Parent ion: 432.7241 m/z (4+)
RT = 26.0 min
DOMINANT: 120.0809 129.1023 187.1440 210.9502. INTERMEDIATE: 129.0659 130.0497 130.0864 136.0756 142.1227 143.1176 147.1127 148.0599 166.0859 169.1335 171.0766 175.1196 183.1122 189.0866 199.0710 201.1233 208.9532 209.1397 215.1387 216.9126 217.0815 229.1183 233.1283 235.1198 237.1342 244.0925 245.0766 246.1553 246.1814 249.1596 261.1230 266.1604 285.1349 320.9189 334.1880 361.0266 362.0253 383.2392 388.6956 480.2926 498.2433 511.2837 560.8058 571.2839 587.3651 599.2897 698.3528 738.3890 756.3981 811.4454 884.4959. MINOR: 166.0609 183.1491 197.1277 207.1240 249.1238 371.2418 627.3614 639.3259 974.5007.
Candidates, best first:
- TLTDEFHKEFPHVK (prob. 99%)
Mods: none
Formula: C80H118N20O23
Calculated monoisotopic mass: 1726.8679 Da
Bond coverage: 9 of 13
Cleavage: one end was not made by the enzyme
Fragment assignments:
147.1127: y1 +K
246.1814: y2 +V
383.2392: y3 +H
480.2926: y4 +P
627.3614: y5 +F
756.3981: y6 +E
884.4959: y7 +K
511.2837: y8 2+ +H
215.1387: b2 +TL
129.1023: y1-H2O
130.0864: y1-NH3
738.3890: y6-H2O
197.1277: b2-H2O
187.1440: a2
334.1880: internal PHV
120.0809: Imm-F

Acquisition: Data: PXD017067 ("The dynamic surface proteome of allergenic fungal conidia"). Sample conditions: organism: Alternaria alternata; material: resting conidia. Enzymatic digestion was performed using trypsin. The experiment used Q Exactive as its mass spectrometer.